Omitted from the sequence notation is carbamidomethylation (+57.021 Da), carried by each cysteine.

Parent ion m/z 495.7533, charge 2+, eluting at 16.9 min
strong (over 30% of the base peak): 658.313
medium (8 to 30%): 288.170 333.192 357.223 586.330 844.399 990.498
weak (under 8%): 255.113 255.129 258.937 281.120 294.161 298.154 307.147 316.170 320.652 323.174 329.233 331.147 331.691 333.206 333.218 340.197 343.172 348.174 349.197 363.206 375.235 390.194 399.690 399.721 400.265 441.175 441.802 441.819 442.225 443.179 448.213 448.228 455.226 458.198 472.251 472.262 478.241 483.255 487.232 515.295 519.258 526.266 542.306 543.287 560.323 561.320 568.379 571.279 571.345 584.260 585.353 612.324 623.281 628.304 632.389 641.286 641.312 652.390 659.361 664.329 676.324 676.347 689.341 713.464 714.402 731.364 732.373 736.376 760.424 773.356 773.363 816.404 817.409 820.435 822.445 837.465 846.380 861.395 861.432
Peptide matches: {"SIRDADWK": "98%"}
Taxon: Escherichia coli | Peptide ends: one end was not made by the enzyme
Peak assignments: 333.192 [y2], 448.213 [y3], 519.258 [y4], 357.223 [b3], 472.251 [b4], 543.287 [b5], 658.313 [b6], 844.399 [b7], 773.356 [y6-NH3], 340.197 [b3-NH3], 455.226 [b4-NH3], 526.266 [b5-NH3], 641.286 [b6-NH3], 320.652 [b6-H2O++], 329.233 [a3], 515.295 [a5], 990.498 [p], 343.172 [internal RDA], 458.198 [internal RDAD]

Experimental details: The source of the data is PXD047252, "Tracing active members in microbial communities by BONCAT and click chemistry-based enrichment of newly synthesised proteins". The study's record names Saccharomyces cerevisiae and Escherichia coli str. K-12 substr. W3110. Sample details: extract: newly synthesised protein eluate (amino acid-blocked streptavidin beads). enzyme=trypsin. Acquisition instrument: Bruker Daltonics timsTOF series.